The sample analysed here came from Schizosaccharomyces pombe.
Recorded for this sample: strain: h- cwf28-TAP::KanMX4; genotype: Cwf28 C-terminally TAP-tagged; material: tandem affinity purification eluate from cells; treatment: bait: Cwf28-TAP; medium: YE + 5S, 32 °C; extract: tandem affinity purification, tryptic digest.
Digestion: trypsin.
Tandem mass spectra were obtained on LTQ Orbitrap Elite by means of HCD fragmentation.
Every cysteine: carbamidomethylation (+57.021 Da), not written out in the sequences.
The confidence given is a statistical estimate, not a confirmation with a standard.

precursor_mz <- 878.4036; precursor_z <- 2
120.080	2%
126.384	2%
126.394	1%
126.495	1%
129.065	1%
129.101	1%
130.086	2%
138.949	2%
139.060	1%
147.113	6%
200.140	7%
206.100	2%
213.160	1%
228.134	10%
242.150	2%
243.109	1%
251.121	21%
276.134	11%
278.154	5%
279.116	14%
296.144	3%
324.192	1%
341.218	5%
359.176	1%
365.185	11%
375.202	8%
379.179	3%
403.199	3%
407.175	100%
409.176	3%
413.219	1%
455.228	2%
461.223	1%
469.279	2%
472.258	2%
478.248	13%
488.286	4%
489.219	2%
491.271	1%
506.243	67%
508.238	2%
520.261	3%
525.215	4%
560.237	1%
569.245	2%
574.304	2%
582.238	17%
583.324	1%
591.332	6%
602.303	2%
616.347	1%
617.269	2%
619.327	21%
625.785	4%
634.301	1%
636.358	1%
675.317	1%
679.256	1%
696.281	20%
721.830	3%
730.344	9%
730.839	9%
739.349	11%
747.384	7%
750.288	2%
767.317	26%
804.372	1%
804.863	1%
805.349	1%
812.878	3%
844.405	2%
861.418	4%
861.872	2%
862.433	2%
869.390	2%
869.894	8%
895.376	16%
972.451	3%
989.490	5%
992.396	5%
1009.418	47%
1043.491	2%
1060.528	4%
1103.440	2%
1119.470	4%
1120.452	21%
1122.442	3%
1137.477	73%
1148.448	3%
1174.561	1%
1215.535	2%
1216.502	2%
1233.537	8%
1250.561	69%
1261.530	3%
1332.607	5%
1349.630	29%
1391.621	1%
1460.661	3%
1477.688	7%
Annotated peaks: 147.11 = y1 +K; 278.15 = y2 +M; 365.19 = y3 +S; 525.22 = y4 +C; 582.24 = y5 +G; 696.28 = y6 +N; 767.32 = y7 +A; 895.38 = y8 +Q; 1009.42 = y9 +N; 1137.48 = y10 +Q; 569.25 = y10^2; 1250.56 = y11 +I; 625.79 = y11^2; 1349.63 = y12 +V; 675.32 = y12^2; 1477.69 = y13 +Q; 739.35 = y13^2; 812.88 = y14^2 +F; 279.12 = b2 +MF; 407.18 = b3 +Q; 506.24 = b4 +V; 619.33 = b5 +I; 747.38 = b6 +Q; 989.49 = b8 +NQ; 1060.53 = b9 +A; 1174.56 = b10 +N; 1391.62 = b12 +GC; 129.10 = y1-H2O; 130.09 = y1-NH3; 679.26 = y6-NH3; 750.29 = y7-NH3; 992.40 = y9-NH3; 1119.47 = y10-H2O; 1120.45 = y10-NH3; 560.24 = y10-H2O^2; 1233.54 = y11-NH3; 617.27 = y11-NH3^2; 1332.61 = y12-NH3; 730.34 = y13-H2O^2; 730.84 = y13-NH3^2; 804.37 = y14-NH3^2; 489.22 = b4-NH3; 602.30 = b5-NH3; 844.41 = b7-NH3; 972.45 = b8-NH3; 1043.49 = b9-NH3; 251.12 = a2; 379.18 = a3; 478.25 = a4; 591.33 = a5; 869.39 = precursor-H2O^2; 869.89 = precursor-NH3^2; 200.14 = int. QV-CO; 213.16 = int. VI; 228.13 = int. QV; 242.15 = int. IQ; 243.11 = int. QN; 276.13 = int. FQ; 341.22 = int. QVI; 375.20 = int. FQV; 469.28 = int. QVIQ; 488.29 = int. FQVI; 120.08 = Imm-F
Proposed sequence: MFQVIQNQANGCSMK 0.99
Modifications: only the fixed ones | Chemical formula: C72H118N22O23S3 | Calculated monoisotopic mass: 1754.7902 Da | Precursor mass error: +1.4 ppm | Bonds covered: 14 of 14 | Organism: Schizosaccharomyces pombe | Precursor neutral mass: 1754.793 Da | Order taken from the database: none